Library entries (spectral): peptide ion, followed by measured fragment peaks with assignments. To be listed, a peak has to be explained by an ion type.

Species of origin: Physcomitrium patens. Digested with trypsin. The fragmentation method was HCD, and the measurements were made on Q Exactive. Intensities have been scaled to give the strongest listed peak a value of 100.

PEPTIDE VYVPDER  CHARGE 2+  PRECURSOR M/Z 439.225
136.08;100 <Imm-Y>,
175.12;38 <y1>,
197.13;12 <internal VP>,
235.14;88 <a2>,
263.14;51 <b2>,
304.16;81 <y2>,
516.24;49 <y4>,
615.30;43 <y5>,
778.38;15 <y6>
Estimated confidence: near certain

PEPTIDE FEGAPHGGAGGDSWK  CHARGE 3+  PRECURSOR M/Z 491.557
102.06;5 <Imm-E>,
110.07;7 <Imm-H>,
120.08;100 <Imm-F>,
129.10;9 <y1-H2O>,
130.09;6 <y1-NH3>,
147.11;12 <y1>,
159.09;11 <Imm-W>,
207.13;19 <internal PH-CO>,
235.12;9 <internal PH>,
249.12;29 <a2>,
277.12;5 <b2>,
333.19;3 <y2>,
420.23;7 <y3>,
486.22;11 <y10 2+>,
525.74;6 <y11-H2O 2+>,
534.75;13 <y11 2+>,
598.78;10 <y13 2+>,
649.29;2 <y6>,
654.29;4 <y14-H2O 2+>,
663.30;3 <y14 2+>,
663.80;4 <y14 2+ isotope>,
777.34;4 <y8>,
834.38;13 <y9>,
971.42;4 <y10>
Estimated confidence: near certain

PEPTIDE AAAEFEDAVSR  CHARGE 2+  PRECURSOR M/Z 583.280
102.06;16 <Imm-E>,
115.09;55 <a2>,
120.08;22 <Imm-F>,
143.08;95 <b2>,
175.12;20 <y1>,
214.12;47 <b3>,
262.15;23 <y2>,
432.25;37 <y4>,
547.28;26 <y5>,
676.33;57 <y6>,
823.40;100 <y7>,
952.43;47 <y8>,
1023.47;36 <y9>
Estimated confidence: near certain